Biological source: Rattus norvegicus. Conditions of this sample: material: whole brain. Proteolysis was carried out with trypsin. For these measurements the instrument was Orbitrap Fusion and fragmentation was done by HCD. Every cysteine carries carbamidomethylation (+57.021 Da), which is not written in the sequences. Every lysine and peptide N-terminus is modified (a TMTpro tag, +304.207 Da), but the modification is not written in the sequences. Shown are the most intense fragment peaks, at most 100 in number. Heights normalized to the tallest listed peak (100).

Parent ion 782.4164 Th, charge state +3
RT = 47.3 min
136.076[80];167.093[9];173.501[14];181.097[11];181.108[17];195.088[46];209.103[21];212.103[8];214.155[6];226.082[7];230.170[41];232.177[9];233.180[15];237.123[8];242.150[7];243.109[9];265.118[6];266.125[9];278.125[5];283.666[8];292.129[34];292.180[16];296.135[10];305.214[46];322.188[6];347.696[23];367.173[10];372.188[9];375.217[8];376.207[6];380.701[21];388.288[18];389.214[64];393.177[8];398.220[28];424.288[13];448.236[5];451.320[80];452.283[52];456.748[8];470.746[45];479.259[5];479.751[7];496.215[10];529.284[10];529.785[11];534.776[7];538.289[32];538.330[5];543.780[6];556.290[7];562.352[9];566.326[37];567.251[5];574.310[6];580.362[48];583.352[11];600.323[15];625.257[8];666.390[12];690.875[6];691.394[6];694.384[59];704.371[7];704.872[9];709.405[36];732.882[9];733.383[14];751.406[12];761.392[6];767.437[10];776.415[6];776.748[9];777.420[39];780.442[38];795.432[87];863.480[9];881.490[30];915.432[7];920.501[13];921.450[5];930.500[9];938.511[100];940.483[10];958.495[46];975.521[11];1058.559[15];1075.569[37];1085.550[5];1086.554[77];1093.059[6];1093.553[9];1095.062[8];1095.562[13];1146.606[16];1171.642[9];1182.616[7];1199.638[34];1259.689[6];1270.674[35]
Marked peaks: 451.320 -> y1 +K, 580.362 -> y2 +E, 709.405 -> y3 +E, 780.442 -> y4 +A, 881.490 -> y5 +T, 938.511 -> y6 +G, 1075.569 -> y7 +H, 538.289 -> y7++, 1146.606 -> y8 +A, 1259.689 -> y9 +L, 452.283 -> b1 +F, 566.326 -> b2 +N, 694.384 -> b3 +Q, 795.432 -> b4 +T, 958.495 -> b5 +Y, 1086.554 -> b6 +Q, 1199.638 -> b7 +L, 1270.674 -> b8 +A, 704.371 -> b9++ +H, 732.882 -> b10++ +G, 562.352 -> y2-H2O, 691.394 -> y3-H2O, 863.480 -> y5-H2O, 920.501 -> y6-H2O, 529.284 -> y7-H2O++, 777.420 -> b4-H2O, 940.483 -> b5-H2O, 1182.616 -> b7-NH3, 424.288 -> a1, 538.330 -> a2, 666.390 -> a3, 767.437 -> a4, 930.500 -> a5, 1058.559 -> a6, 1171.642 -> a7, 776.415 -> prec-H2O+++, 776.748 -> prec-NH3+++, 167.093 -> int(HG-CO), 181.108 -> int(AH-CO), 195.088 -> int(HG), 209.103 -> int(AH), 214.155 -> int(QL-CO), 237.123 -> int(TY-CO), 242.150 -> int(QL), 243.109 -> int(NQ), 265.118 -> int(TY), 266.125 -> int(AHG), 278.125 -> int(HGT-H2O), 292.129 -> int(YQ), 296.135 -> int(HGT), 322.188 -> int(LAH), 367.173 -> int(AHGT), 393.177 -> int(QTY), 136.076 -> imm. Y, 305.214 -> cleaved tag, 529.785 -> y7-H2O++ 13C, 704.872 -> b9++ 13C, 733.383 -> b10++ 13C
Sequences that fit:
#1 FNQTYQLAHGTAEEK, confident, 99%
Formula: C92[13C]14H163N23[15N]4O32
Monoisotopic mass: 2344.2309 Da
Precursor mass error: -1.5 ppm
Backbone bonds with an ion: 14 of 14
Protein's organism: Rattus norvegicus
Observed mass: 2344.227 Da